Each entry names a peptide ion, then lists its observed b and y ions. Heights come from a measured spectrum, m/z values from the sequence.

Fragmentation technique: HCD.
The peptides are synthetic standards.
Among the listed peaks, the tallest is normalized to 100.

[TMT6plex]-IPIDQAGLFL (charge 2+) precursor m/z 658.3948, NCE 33
[132.102,3.00] "y1"
[279.170,62.99] "y2"
[343.254,24.00] "b1"
[392.254,1.00] "y3"
[440.307,2.00] "b2"
[553.391,25.00] "b3"
[668.418,31.01] "b4"
[796.477,17.00] "b5"
[867.514,12.00] "b6"
[924.535,100.00] "b7"
[1037.619,40.99] "b8"
[1184.688,1.00] "b9"

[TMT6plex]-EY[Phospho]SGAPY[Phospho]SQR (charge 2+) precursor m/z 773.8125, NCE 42
[175.119,100.00] "y1"
[303.178,17.00] "y2"
[359.213,41.99] "b1"
[390.210,18.01] "y3"
[602.242,11.00] "b2"
[730.292,39.99] "y5"
[746.296,38.99] "b4"
[801.329,9.00] "y6"
[817.333,83.98] "b5"
[858.351,17.00] "y7"
[945.383,13.00] "y8"

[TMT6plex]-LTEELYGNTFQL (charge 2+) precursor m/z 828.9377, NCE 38
[132.102,5.00] "y1"
[260.160,12.00] "y2"
[343.254,14.00] "b1"
[407.229,3.00] "y3"
[444.302,10.00] "b2"
[573.345,20.00] "b3"
[702.387,85.01] "b4"
[815.471,100.00] "b5"
[978.535,39.99] "b6"
[1035.556,24.00] "b7"
[1149.599,20.00] "b8"
[1250.647,7.00] "b9"
[1397.715,1.00] "b10"

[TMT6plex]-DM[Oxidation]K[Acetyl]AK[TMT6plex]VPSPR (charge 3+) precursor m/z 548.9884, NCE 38
[175.119,81.01] "y1"
[272.172,50.98] "y2"
[331.673,8.00] "b3++"
[345.197,100.00] "b1"
[359.204,8.00] "y3"
[456.257,89.01] "y4"
[456.795,13.00] "y6++"
[492.233,3.00] "b2"
[492.314,46.00] "y7++"
[545.820,46.00] "b5++"
[555.325,33.01] "y5"
[577.366,40.99] "y8++"
[595.354,25.00] "b6++"
[650.884,10.00] "y9++"
[662.338,6.00] "b3"
[687.397,13.00] "b8++"
[735.923,7.00] "b9++"
[912.583,4.00] "y6"

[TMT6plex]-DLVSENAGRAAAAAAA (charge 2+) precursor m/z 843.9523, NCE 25
[161.092,2.00] "y2"
[345.197,18.01] "b1"
[458.281,12.00] "b2"
[557.350,21.00] "b3"
[586.317,7.00] "b9++"
[621.836,5.00] "b10++"
[644.382,4.00] "b4"
[657.354,9.00] "b11++"
[692.873,18.99] "b12++"
[728.391,32.01] "b13++"
[729.400,3.00] "y9"
[763.910,70.02] "b14++"
[773.424,6.00] "b5"
[799.428,100.00] "b15++"
[800.437,4.00] "y10"
[914.480,8.00] "y11"
[958.504,3.00] "b7"
[1130.555,13.00] "y13"
[1229.623,5.00] "y14"
[1342.707,7.00] "y15"

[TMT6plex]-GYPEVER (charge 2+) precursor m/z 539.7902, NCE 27
[175.119,100.00] "y1"
[287.192,10.00] "b1"
[304.162,1.00] "y2"
[403.230,50.00] "y3"
[450.255,28.00] "b2"
[629.325,17.00] "y5"
[676.350,56.01] "b4"
[775.419,21.00] "b5"
[792.389,3.00] "y6"
[904.461,37.99] "b6"

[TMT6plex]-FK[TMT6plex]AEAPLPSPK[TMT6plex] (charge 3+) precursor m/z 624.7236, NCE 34
[237.168,15.00] "y2++"
[280.684,3.00] "y3++"
[329.210,25.00] "y4++"
[367.752,7.00] "b2++"
[376.276,11.00] "y1"
[377.239,3.00] "b1"
[385.752,2.00] "y5++"
[403.270,8.00] "b3++"
[434.279,3.00] "y6++"
[467.792,89.01] "b4++"
[469.797,1.00] "y7++"
[473.328,95.02] "y2"
[503.310,99.02] "b5++"
[551.837,62.99] "b6++"
[560.361,18.01] "y3"
[608.379,100.00] "b7++"
[657.413,93.02] "y4"
[700.421,7.00] "b9++"
[734.497,2.00] "b2"
[748.466,3.00] "y10++"
[770.497,5.00] "y5"
[805.534,2.00] "b3"
[867.550,11.00] "y6"
[934.576,8.00] "b4"
[938.587,4.00] "y7"
[1005.613,10.00] "b5"
[1102.666,1.00] "b6"
[1215.750,6.00] "b7"

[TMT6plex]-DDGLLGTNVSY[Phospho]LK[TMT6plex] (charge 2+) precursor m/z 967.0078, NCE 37
[345.197,36.01] "b1"
[376.276,100.00] "y1"
[460.224,87.01] "b2"
[489.360,35.01] "y2"
[517.246,36.01] "b3"
[630.330,70.02] "b4"
[732.389,14.00] "y3"
[743.414,45.00] "b5"
[800.435,18.99] "b6"
[819.422,34.01] "y4"
[901.483,14.00] "b7"
[1015.526,29.00] "b8"
[1032.533,12.00] "y6"
[1114.594,13.00] "b9"
[1133.581,8.00] "y7"
[1190.602,18.01] "y8"
[1201.626,8.00] "b10"
[1303.686,9.00] "y9"
[1444.656,4.00] "b11"
[1473.792,11.00] "y11"
[1557.740,3.00] "b12"